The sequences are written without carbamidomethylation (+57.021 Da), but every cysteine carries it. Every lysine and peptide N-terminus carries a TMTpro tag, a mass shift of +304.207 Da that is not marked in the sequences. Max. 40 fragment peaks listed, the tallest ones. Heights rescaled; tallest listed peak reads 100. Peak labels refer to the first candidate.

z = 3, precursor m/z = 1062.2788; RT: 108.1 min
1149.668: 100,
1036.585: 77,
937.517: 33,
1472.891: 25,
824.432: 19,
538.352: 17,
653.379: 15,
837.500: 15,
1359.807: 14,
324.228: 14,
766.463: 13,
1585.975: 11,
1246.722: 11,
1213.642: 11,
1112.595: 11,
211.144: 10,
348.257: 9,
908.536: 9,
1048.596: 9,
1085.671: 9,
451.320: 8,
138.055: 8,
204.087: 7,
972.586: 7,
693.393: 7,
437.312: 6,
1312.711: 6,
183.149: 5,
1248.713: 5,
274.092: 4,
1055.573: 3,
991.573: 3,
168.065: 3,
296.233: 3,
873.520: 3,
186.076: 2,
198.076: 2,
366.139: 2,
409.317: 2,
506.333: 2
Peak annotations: 451.320 = y1 +K | 538.352 = y2 +S | 653.379 = y3 +D | 766.463 = y4 +L | 837.500 = y5 +A | 908.536 = y6 +A | 1055.573 = y7 +M(+15.99) | 1112.595 = y8 +G | 1213.642 = y9 +T | 1312.711 = y10 +V | 693.393 = b3 +M(+15.99)LQ | 824.432 = b4 +M | 937.517 = b5 +L | 1036.585 = b6 +V | 1149.668 = b7 +L | 1246.722 = b8 +P | 1359.807 = b9 +L | 1472.891 = b10 +I | 1585.975 = b11 +I | 991.573 = y7-CH4SO | 1048.596 = y8-CH4SO | 1248.713 = y10-CH4SO | 873.520 = b5-CH4SO | 972.586 = b6-CH4SO | 1085.671 = b7-CH4SO | 183.149 = internal LP-CO | 211.144 = internal LP | 324.228 = internal LPL | 437.312 = internal LPLI
Call: M(+15.99)LQMLVLPLIISSLVTGM(+15.99)AALDSK
ID confidence: firm
PTMs: oxidation on M1 and oxidation on M18; Elemental formula: C130[13C]14H252N28[15N]4O40S3; Calculated monoisotopic mass: 3183.8182 Da; Error: -1.1 ppm; Explained intensity: 91%; Bond coverage: 19 of 23; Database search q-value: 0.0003; Source protein: Excitatory amino acid transporter 1 (Slc1a3, P24942); Residues: 91-114; Order not shown by the fragments: M1-Q3, S12-L14

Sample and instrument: The sample comes from Rattus norvegicus. The digest was prepared with trypsin. Which instrument? Q Exactive HF.